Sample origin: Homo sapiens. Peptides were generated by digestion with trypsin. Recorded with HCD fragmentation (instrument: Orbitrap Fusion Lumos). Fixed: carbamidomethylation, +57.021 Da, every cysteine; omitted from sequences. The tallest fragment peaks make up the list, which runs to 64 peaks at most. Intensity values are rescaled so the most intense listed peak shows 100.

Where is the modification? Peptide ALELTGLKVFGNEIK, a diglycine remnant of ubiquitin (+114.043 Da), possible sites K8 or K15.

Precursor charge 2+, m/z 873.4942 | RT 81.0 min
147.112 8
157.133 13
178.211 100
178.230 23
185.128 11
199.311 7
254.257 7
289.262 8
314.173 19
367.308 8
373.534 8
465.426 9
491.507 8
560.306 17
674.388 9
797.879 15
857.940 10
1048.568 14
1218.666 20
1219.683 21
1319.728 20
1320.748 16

y1 at 147.112 and y5 at 560.306 can be matched with the modification on K8, but not with it on K15. The modification is located at K8, i.e. ALELTGLK(+114.04)VFGNEIK.

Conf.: 0.99
Peak identities: {"147.11": "y1", "157.13": "a2", "185.13": "b2", "314.17": "b3", "560.31": "y5", "1048.57": "y8", "1218.67": "y10", "1319.73": "y11"}